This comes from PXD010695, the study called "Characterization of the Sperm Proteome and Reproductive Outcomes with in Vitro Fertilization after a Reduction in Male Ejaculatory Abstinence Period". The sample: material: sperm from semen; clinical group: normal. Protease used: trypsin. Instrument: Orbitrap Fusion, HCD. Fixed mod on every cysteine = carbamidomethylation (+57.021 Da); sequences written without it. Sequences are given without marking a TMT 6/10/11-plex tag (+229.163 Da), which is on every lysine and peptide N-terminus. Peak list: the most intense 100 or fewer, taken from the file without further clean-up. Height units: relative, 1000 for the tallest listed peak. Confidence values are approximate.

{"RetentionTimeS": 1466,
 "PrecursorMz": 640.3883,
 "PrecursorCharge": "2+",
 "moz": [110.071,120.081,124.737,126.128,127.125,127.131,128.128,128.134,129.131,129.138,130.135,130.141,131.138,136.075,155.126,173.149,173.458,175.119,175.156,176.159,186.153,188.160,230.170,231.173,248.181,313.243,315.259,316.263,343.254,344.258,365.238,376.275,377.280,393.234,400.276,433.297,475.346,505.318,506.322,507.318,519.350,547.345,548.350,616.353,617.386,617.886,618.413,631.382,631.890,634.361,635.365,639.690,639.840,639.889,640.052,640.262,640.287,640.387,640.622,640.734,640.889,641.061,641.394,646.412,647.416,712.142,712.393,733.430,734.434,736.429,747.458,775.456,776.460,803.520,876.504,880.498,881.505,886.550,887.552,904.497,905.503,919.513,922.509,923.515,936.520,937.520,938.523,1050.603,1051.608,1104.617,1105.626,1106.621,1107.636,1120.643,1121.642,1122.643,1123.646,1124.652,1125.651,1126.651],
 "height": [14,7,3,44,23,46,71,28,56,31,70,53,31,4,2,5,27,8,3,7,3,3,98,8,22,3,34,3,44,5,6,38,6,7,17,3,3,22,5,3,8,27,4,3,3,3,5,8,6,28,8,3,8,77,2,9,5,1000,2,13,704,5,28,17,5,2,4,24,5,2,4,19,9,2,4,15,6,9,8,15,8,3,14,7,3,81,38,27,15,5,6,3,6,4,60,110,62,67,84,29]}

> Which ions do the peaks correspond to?
376.275: y1; 505.318: y2; 634.361: y3; 733.430: y4; 880.498: y5; 937.520: y6; 343.254: b1; 400.276: b2; 547.345: b3; 646.412: b4; 775.456: b5; 904.497: b6; 616.353: y3-18; 919.513: y6-18; 315.259: a1; 519.350: a3; 618.413: a4; 747.458: a5; 876.504: a6; 631.382: p-18^2; 640.387: p^2; 120.081: imm(F); 230.170: whole tag; 126.128: reporter ion; 127.125: reporter ion; 127.131: reporter ion; 128.128: reporter ion; 128.134: reporter ion; 129.131: reporter ion; 129.138: reporter ion; 130.135: reporter ion; 130.141: reporter ion; 131.138: reporter ion; 231.173: whole tag M+1; 316.263: a1 M+1; 344.258: b1 M+1; 377.280: y1 M+1; 506.322: y2 M+1; 548.350: b3 M+1; 635.365: y3 M+1; 640.889: p^2 M+1; 641.394: p^2 M+2; 647.416: b4 M+1; 734.434: y4 M+1; 776.460: b5 M+1; 881.505: y5 M+1; 905.503: b6 M+1; 938.523: y6 M+1

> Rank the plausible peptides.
{"IGFVEEK": 0.99}

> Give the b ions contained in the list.
b1, b2, b3, b4, b5 and b6.

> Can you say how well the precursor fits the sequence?
m/z (calc) = 640.3867; error = +2.4 ppm.

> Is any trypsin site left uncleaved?
None.